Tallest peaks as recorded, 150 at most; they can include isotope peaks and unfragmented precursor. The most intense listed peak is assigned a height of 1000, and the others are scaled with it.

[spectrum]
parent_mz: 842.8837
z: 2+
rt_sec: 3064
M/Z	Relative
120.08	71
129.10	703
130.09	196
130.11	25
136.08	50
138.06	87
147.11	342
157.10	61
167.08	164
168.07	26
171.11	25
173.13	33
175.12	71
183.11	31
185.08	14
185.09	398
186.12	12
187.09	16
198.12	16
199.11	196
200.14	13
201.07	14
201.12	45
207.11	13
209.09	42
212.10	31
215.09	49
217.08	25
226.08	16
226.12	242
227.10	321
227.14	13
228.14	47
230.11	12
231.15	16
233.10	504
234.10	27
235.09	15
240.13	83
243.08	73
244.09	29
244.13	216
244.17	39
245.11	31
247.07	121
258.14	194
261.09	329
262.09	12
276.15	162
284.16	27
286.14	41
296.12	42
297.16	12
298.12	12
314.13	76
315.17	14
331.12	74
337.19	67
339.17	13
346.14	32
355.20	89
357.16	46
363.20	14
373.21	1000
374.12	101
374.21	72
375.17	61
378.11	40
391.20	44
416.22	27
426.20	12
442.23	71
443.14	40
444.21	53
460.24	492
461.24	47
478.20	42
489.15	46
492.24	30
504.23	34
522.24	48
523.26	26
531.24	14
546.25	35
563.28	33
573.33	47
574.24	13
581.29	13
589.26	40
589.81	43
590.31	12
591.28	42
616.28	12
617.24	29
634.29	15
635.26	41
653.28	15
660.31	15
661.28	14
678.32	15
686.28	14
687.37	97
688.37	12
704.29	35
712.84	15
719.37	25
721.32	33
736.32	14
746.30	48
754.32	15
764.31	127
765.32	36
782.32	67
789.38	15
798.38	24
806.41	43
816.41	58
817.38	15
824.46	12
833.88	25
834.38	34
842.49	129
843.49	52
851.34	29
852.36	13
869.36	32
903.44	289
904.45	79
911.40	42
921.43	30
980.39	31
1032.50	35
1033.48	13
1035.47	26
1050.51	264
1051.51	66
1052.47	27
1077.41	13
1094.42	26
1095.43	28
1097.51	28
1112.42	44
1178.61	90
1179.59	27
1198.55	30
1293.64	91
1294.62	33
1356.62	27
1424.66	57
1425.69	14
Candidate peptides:
* EMMDKFSENISPEK	99%
Mods: none; Elemental formula: C71H113N17O26S2; Intensity explained: 79%; Backbone bonds with an ion: 12 of 13; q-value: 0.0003; Organism: Treponema denticola; Order not fixed by the main ion series: E1-M2
Interpreted peaks:
- 147.11: y1
- 276.15: y2
- 373.21: y3
- 460.24: y4
- 573.33: y5
- 687.37: y6
- 816.41: y7
- 903.44: y8
- 1050.51: y9
- 1178.61: y10
- 589.81: y10²⁺
- 1293.64: y11
- 1424.66: y12
- 712.84: y12²⁺
- 261.09: b2
- 635.26: b5
- 782.32: b6
- 869.36: b7
- 129.10: y1-H2O
- 130.09: y1-NH3
- 258.14: y2-H2O
- 355.20: y3-H2O
- 442.23: y4-H2O
- 1032.50: y9-H2O
- 1033.48: y9-NH3
- 581.29: y10-NH3²⁺
- 243.08: b2-H2O
- 374.12: b3-H2O
- 489.15: b4-H2O
- 617.24: b5-H2O
- 764.31: b6-H2O
- 851.34: b7-H2O
- 980.39: b8-H2O
- 1094.42: b9-H2O
- 233.10: a2
- 754.32: a6
- 833.88: p-H2O²⁺
- 834.38: p-NH3²⁺
- 157.10: internal-SP-CO
- 167.08: internal-SP-H2O
- 173.13: internal-IS-CO
- 183.11: internal-IS-H2O
- 185.09: internal-SP
- 199.11: internal-PE-CO
- 200.14: internal-NI-CO
- 201.12: internal-IS
- 209.09: internal-PE-H2O
- 217.08: internal-SE
- 226.08: internal-EN-H2O
- 227.10: internal-PE
- 228.14: internal-NI
- 244.09: internal-EN
- 244.13: internal-DK
- 247.07: internal-MD
- 296.12: internal-SPE-H2O
- 297.16: internal-NIS-H2O
- 314.13: internal-SPE
- 315.17: internal-NIS
- 331.12: internal-SEN
- 363.20: internal-KFS
- 375.17: internal-MDK
- 378.11: internal-MMD
- 391.20: internal-DKF
- 444.21: internal-SENI
- 478.20: internal-FSEN
- 522.24: internal-MDKF
- 120.08: imm F
- 130.11: y1-H2O M+1
- 234.10: a2 M+1
- 262.09: b2 M+1
- 374.21: y3 M+1
- 461.24: y4 M+1
- 590.31: y10²⁺ M+1
- 688.37: y6 M+1
- 765.32: b6-H2O M+1
- 904.45: y8 M+1
- 1051.51: y9 M+1
- 1095.43: b9-H2O M+1

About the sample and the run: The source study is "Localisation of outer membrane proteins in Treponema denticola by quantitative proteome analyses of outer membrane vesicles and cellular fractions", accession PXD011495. This sample is of Treponema denticola ATCC 35405 origin. Recorded for this sample: strain: ATCC 35405. The digesting enzyme was trypsin. These are HCD spectra acquired on Q Exactive.